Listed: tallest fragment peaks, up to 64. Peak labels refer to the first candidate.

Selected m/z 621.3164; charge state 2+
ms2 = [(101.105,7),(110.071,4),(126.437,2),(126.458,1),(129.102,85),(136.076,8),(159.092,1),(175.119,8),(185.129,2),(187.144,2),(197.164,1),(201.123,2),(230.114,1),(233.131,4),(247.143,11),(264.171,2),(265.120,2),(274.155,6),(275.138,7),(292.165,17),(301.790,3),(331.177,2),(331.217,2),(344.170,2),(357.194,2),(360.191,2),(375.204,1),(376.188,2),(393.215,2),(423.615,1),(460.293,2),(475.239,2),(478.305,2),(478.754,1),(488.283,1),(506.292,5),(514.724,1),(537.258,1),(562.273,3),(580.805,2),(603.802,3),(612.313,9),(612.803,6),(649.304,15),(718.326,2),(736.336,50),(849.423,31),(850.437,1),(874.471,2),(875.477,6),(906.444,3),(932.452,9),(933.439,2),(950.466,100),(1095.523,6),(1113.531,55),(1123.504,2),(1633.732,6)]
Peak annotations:
mz,ion
175.12,y1+
475.24,y3+
562.27,y4+
649.30,y5+
736.34,y6+
849.42,y7+
950.47,y8+
1113.53,y9+
292.17,b2+
393.22,b3+
506.29,b4+
344.17,y2-NH3+
718.33,y6-H2O+
932.45,y8-H2O+
933.44,y8-NH3+
1095.52,y9-H2O+
274.16,b2-H2O+
275.14,b2-NH3+
375.20,b3-H2O+
376.19,b3-NH3+
488.28,b4-H2O+
101.11,a1+
264.17,a2+
478.31,a4+
612.31,prec-H2O++
612.80,prec-NH3++
201.12,int LS
265.12,int YT
136.08,imm. Y
159.09,imm. W
Peptide call: KYTLSSSNWR - near certain, 99%
Elemental formula: C55H84N16O17; Calculated mass: 1240.6200 Da; Error: -1.4 ppm; Matched intensity: 70%; Protein: Glycoside hydrolase family 92 protein (SMACR_00804, A0A8S8ZV75); Protein positions: 517-526; Species: Sordaria macrospora

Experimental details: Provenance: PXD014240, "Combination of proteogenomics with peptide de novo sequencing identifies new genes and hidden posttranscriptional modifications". Source species: Sordaria macrospora. The sample: strain: R19027 (wild type); genotype: wild type; genome: PRJNA391581; material: mycelium; time: 7 days; medium: BMM liquid medium; method: trypsin digestion, pH 8. enzyme=trypsin.